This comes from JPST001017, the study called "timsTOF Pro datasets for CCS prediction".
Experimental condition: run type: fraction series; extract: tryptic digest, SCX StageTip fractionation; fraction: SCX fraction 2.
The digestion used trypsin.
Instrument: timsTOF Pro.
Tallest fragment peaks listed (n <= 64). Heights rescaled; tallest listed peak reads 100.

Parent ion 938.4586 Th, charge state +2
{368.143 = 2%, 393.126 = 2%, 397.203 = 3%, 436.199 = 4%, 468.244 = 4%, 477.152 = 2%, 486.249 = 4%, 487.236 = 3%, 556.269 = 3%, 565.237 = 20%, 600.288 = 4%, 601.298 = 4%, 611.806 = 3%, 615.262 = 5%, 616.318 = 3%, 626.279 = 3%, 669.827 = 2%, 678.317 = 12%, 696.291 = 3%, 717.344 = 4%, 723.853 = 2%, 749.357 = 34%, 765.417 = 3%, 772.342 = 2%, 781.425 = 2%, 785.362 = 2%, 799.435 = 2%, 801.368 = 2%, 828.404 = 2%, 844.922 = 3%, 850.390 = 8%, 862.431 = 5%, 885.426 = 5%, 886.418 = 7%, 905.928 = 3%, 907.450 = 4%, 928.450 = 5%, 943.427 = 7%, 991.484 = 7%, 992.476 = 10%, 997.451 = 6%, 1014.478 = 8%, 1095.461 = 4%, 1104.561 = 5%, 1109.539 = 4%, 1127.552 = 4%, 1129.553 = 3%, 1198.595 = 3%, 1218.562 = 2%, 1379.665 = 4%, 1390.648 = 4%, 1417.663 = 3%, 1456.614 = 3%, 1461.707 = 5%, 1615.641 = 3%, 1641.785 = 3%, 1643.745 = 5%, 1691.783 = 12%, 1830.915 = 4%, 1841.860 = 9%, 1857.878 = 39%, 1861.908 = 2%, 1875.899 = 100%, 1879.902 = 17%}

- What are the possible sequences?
  ALTEANGDIELAIENM[+15.9949]R - confident, 99%

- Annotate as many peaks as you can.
  - p, 1875.899
- y6, 749.357
- y4, 565.237
- y5, 678.317
- y15, 1691.783
- b10, 1014.478
- y8, 991.484
- b10-NH3, 997.451
- y7, 862.431
- y9, 1104.561
- y13, 1461.707
- b9, 885.426
- b11, 1127.552
- y12, 1390.648
- y3, 436.199
- b5, 486.249
- b11-H2O, 1109.539
- b5-H2O, 468.244
- y10-H2O 2+, 601.298
- b6, 600.288
- b12, 1198.595
- y8-H2O 2+, 487.236
- b4-H2O, 397.203
- b8, 772.342

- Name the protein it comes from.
  Elongation factor Ts (tsf, P0A6P3), residues 26 to 42.

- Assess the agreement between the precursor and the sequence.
  The calculated m/z is 938.4595, so the error is -0.9 ppm.

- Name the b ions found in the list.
  b5, b6, b8, b9, b10, b11 and b12.